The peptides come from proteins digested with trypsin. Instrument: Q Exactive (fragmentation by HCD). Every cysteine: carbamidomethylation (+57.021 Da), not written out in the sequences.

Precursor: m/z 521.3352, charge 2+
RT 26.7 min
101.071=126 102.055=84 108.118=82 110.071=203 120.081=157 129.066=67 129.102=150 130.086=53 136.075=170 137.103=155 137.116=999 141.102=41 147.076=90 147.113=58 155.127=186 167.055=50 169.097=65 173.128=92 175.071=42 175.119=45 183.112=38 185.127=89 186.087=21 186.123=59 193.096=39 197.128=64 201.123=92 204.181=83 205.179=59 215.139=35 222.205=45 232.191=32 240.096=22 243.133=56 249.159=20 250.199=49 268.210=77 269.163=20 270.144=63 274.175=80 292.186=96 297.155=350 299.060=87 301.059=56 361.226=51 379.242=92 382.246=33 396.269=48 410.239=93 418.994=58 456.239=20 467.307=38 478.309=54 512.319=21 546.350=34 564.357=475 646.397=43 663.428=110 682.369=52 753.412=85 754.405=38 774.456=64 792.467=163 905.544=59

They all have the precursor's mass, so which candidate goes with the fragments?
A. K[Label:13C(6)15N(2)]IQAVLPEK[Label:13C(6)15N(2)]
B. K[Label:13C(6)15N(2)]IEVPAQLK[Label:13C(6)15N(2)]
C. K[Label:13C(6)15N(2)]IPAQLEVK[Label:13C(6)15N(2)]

Option B.

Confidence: high, 99%
Labelled peaks:
mz,ion
101.07,imm Q
102.06,imm E
137.12,y1-H2O
155.13,y1
222.21,a2
232.19,b2-H2O
250.20,b2
268.21,y2
297.16,int(PAQ)
361.23,b3-H2O
379.24,b3
396.27,y3
410.24,int(PAQL)
467.31,y4
478.31,b4
564.36,y5
646.40,b6
663.43,y6
774.46,b7
792.47,y7
905.54,y8